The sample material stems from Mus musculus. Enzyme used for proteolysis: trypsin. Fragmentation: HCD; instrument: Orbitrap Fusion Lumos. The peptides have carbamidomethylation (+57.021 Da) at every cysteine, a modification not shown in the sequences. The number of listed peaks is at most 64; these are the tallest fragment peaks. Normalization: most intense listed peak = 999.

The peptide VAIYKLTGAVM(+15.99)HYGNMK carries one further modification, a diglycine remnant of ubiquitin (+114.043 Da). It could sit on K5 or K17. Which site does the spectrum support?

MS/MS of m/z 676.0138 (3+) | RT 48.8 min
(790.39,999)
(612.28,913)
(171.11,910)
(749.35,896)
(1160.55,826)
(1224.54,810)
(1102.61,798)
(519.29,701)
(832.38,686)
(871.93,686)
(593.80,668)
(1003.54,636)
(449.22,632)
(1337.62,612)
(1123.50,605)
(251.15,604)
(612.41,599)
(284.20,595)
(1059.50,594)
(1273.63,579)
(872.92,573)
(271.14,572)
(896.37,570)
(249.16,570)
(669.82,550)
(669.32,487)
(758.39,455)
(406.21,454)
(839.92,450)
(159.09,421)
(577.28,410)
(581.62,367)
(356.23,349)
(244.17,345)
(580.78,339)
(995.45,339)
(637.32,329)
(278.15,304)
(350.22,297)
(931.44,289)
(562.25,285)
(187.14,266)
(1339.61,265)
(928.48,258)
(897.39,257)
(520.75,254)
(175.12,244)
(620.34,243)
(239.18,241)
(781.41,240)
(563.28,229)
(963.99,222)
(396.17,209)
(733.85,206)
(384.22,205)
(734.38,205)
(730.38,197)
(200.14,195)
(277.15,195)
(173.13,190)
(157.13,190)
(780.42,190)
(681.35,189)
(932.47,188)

The modified site is K5, giving VAIYK(+114.04)LTGAVM(+15.99)HYGNMK. Compatible with y5 at 612.28, y6 at 749.35 and y11 at 1224.54: K5. Not compatible: K17.

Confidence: 0.99
Ion assignments:
b2: 171.11
y2: 278.15
b3: 284.20
y4: 449.22
internal IYK(+114.04): 519.29
y10²⁺: 562.25
y5: 612.28
internal YK(+114.04)LT: 620.34
y12-CH4SO²⁺: 637.32
y12²⁺: 669.32
y12²⁺+i: 669.82
y6: 749.35
y13-CH4SO²⁺: 758.39
b13-H2O²⁺: 780.42
y13²⁺: 790.39
y7-CH4SO: 832.38
y14-CH4SO²⁺: 839.92
y14²⁺: 871.93
y7: 896.37
y15²⁺: 928.48
b16-H2O²⁺: 931.44
y16²⁺: 963.99
y8: 995.45
y10-CH4SO: 1059.50
y10: 1123.50
y11-CH4SO: 1160.55
y11: 1224.54
y12-CH4SO: 1273.63
y12: 1337.62